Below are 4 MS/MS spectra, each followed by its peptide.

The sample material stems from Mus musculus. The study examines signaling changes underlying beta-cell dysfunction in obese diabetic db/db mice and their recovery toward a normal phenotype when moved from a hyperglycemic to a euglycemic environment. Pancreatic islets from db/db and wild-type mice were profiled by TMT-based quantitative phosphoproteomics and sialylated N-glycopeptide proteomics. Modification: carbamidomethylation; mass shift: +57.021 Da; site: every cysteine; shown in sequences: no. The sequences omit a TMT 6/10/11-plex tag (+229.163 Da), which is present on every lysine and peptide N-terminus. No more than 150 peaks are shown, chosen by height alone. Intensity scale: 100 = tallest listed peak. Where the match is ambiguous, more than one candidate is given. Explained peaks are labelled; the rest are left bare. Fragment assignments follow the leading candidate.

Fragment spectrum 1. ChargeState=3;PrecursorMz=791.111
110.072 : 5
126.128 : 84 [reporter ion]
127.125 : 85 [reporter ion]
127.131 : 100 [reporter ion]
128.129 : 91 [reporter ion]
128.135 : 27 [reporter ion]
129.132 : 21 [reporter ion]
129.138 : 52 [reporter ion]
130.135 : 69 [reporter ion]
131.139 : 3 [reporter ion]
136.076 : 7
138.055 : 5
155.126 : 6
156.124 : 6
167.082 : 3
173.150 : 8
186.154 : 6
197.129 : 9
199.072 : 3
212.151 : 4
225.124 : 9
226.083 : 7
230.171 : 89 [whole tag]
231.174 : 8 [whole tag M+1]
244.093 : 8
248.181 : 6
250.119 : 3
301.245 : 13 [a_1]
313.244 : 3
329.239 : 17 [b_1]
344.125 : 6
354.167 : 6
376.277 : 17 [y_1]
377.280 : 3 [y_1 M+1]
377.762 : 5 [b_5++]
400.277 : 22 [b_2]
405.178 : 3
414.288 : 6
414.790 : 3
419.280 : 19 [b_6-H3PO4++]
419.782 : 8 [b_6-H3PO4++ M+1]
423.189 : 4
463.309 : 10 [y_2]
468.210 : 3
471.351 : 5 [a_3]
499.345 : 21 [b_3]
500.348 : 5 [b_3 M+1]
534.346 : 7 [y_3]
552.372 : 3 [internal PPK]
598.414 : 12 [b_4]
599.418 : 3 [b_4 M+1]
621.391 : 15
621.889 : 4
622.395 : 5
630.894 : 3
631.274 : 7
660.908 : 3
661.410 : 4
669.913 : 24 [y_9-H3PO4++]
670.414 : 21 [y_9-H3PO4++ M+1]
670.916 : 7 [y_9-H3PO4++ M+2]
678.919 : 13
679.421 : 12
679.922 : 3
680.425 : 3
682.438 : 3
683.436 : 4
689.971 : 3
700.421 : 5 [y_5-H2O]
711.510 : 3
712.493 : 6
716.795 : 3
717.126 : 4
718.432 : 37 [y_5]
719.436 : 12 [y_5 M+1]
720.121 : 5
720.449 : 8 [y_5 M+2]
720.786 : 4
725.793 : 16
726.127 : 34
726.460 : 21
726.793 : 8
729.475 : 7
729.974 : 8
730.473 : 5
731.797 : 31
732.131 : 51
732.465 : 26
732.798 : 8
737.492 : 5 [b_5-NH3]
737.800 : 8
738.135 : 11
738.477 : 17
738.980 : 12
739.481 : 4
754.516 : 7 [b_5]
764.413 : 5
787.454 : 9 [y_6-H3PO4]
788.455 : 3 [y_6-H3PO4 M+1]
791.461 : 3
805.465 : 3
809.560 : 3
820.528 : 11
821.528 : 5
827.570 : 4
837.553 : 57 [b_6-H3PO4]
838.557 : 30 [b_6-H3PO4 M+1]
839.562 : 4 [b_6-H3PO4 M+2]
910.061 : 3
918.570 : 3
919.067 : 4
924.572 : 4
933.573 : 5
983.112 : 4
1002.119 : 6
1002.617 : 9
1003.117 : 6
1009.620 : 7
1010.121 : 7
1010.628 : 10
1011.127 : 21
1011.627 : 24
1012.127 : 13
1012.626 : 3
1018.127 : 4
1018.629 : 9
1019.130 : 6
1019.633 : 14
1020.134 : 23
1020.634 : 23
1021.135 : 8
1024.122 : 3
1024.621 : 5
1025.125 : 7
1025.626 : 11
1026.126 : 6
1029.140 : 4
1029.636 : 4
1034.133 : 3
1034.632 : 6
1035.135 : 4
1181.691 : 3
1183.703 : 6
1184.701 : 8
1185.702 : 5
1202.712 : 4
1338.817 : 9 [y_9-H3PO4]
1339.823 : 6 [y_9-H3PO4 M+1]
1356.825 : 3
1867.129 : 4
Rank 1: VAVVRT[+79.9663]PPKS[+79.9663]PSASK
Assignment confidence: very high, 99%
Observed mass: 2370.311 Da
Order taken from the database: T6-S10, P11-S12

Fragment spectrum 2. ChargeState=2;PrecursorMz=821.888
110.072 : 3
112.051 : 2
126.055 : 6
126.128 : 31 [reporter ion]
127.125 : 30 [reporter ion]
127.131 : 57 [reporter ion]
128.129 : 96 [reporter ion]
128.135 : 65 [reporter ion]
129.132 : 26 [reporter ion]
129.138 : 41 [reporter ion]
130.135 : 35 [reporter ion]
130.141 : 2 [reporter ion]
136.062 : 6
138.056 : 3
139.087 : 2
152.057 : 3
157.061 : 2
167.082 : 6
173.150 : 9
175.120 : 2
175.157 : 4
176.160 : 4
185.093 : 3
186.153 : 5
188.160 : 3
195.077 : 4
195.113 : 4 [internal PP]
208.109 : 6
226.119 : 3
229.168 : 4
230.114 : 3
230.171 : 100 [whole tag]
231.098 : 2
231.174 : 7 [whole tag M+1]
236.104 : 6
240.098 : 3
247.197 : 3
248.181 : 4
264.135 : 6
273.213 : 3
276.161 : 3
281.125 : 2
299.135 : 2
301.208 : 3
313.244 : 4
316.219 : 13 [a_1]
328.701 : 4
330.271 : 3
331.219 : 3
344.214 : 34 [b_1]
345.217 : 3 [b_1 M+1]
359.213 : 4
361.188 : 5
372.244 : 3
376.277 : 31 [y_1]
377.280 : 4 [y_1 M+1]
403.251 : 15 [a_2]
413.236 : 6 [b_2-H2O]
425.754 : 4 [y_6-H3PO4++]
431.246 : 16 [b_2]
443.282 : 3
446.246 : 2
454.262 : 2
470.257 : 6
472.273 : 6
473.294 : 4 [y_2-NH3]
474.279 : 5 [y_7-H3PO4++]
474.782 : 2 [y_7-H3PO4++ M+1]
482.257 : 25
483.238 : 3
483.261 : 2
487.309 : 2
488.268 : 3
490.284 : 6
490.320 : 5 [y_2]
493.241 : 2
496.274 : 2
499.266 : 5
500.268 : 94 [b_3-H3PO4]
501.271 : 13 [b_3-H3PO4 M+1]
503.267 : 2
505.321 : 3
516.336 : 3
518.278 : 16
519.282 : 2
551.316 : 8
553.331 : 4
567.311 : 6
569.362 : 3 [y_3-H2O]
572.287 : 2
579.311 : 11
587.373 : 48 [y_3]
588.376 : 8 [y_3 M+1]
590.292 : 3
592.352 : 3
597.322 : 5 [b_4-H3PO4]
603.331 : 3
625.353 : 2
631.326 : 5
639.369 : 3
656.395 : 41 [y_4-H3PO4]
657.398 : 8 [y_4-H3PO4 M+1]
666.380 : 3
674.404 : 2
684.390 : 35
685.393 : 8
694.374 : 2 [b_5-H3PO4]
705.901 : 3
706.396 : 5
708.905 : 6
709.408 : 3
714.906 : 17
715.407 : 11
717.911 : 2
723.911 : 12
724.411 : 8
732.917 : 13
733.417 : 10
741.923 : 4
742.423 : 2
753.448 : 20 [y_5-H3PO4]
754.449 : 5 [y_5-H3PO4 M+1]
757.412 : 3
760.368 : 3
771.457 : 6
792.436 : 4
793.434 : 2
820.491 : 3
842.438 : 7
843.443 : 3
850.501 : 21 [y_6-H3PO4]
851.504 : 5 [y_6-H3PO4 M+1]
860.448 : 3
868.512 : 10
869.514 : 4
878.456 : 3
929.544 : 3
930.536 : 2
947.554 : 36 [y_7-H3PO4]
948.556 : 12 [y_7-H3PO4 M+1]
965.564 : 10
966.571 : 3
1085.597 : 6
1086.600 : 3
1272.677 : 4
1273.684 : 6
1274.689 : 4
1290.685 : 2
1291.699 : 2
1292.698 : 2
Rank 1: NSS[+79.9663]PPPS[+79.9663]PNK
Assignment confidence: very high, 98%
Observed mass: 1641.761 Da
Order taken from the database: S3-S7

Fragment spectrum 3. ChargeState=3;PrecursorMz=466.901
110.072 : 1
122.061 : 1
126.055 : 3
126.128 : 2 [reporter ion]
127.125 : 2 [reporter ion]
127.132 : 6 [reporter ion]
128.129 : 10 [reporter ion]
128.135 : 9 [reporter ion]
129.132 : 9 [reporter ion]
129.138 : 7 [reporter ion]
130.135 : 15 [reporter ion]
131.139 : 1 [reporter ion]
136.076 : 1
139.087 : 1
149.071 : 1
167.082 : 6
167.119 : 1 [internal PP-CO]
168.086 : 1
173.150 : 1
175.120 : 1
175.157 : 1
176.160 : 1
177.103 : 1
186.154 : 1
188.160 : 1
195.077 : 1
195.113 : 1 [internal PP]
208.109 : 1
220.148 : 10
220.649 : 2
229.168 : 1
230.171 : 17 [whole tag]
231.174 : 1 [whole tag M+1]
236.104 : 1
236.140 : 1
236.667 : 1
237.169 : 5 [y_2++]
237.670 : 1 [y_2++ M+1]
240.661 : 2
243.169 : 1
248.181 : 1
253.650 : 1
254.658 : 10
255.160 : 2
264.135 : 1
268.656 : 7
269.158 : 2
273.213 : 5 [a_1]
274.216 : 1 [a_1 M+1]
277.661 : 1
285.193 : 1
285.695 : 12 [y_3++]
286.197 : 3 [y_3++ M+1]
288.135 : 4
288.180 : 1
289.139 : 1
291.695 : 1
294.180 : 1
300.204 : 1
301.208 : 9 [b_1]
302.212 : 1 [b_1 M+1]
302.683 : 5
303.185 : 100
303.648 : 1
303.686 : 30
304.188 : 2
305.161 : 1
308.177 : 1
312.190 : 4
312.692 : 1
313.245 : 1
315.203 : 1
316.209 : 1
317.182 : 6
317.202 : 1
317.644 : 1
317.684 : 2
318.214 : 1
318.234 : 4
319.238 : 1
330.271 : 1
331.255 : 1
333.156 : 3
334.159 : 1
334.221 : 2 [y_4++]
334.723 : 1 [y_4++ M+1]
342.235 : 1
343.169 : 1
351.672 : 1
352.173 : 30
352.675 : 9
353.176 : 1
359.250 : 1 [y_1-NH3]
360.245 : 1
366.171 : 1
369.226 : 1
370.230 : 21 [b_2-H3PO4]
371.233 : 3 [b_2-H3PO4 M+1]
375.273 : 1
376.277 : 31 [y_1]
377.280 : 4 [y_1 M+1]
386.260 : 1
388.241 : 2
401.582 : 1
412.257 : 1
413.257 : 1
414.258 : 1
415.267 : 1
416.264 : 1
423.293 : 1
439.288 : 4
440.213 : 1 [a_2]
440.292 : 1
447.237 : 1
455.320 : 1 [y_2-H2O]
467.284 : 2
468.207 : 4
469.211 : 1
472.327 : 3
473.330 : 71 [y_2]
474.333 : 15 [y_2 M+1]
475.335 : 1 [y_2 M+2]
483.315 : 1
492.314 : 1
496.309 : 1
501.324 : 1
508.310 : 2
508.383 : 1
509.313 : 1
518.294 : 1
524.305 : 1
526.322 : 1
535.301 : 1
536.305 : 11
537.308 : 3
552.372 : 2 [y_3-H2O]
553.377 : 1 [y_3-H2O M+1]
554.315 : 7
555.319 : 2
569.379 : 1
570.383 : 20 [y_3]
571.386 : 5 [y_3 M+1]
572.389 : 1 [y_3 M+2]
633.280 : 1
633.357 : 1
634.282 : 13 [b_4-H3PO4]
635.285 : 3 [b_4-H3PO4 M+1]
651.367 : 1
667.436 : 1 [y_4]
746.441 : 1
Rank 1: AS[+79.9663]PS[+79.9663]PPPK
Assignment confidence: very high, 99%
Observed mass: 1397.681 Da
Order taken from the database: S2-S4

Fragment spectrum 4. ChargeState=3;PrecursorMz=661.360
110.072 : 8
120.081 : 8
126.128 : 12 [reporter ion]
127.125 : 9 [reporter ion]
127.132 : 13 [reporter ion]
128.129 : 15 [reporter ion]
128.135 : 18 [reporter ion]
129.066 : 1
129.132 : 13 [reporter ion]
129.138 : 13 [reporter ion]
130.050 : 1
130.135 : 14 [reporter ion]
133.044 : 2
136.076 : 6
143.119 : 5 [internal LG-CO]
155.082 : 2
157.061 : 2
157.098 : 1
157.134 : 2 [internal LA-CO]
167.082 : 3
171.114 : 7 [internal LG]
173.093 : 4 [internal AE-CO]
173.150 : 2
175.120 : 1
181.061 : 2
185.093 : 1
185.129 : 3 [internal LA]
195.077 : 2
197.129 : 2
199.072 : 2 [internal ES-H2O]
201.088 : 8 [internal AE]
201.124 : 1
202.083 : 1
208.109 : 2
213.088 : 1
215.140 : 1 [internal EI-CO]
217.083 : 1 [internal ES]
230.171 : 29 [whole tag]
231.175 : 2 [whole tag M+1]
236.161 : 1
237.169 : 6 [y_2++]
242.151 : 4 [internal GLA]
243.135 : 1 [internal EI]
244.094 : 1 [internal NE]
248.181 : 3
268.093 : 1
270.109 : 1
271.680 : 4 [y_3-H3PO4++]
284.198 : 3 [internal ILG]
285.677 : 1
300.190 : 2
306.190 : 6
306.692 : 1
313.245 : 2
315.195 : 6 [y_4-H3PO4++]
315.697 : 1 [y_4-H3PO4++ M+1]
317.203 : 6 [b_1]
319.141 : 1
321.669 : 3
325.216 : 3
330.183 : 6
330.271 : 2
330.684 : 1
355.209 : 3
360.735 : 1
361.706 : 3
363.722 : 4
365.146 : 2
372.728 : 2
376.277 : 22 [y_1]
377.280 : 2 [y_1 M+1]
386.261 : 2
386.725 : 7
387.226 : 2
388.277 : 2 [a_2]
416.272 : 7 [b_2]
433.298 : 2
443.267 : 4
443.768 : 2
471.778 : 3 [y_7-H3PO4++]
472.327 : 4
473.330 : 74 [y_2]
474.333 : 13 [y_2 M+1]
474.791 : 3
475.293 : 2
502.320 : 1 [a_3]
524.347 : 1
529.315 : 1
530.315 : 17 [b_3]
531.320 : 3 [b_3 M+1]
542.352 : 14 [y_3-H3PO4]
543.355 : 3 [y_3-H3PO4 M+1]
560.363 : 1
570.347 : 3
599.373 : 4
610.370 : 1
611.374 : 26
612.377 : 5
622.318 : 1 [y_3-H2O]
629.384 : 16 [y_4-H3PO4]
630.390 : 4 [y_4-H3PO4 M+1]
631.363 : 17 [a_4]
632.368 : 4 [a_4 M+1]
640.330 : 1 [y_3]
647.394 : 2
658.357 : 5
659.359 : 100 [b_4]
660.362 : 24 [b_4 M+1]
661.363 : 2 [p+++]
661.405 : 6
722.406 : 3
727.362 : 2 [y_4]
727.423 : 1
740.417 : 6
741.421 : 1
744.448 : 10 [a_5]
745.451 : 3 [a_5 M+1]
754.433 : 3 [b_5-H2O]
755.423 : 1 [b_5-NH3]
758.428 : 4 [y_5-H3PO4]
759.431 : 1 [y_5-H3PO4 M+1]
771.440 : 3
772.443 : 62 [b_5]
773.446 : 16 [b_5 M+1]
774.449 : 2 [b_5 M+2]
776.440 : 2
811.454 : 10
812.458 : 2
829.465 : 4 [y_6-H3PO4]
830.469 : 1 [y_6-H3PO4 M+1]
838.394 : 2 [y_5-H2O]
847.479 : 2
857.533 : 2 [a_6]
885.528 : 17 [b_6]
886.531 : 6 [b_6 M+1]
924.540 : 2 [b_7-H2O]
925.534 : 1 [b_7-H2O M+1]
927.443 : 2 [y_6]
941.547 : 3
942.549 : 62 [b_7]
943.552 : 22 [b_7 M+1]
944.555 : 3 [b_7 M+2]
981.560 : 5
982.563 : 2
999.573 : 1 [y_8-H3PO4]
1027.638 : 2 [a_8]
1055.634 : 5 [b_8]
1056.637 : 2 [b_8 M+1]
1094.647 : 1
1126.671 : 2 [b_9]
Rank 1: SVNEILGLAESS[+79.9663]PK
Assignment confidence: very high, 99%
Observed mass: 1981.058 Da
Order taken from the database: none